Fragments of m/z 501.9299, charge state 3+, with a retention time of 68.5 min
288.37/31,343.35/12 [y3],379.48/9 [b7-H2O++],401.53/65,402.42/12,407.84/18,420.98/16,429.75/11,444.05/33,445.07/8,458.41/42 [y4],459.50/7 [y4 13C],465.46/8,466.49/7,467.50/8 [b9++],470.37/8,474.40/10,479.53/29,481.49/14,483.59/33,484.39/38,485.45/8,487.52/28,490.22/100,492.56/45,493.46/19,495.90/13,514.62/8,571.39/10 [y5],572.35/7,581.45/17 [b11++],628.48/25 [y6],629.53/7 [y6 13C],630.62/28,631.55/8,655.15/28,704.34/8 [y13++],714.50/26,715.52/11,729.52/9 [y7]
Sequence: PAKETFTTGLDAPR 75%

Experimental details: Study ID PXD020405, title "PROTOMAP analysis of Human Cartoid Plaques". The biological material was derived from Homo sapiens. Sample conditions: material: carotid atherosclerotic plaque tissue; clinical group: carotid atherosclerosis; method: SDS-PAGE in-gel tryptic digest, label-free LC-MS/MS; fraction: gel band 1. Digestion: trypsin. Fragmentation type: CID. Low-resolution MS/MS; allow 0.5 m/z on fragment masses.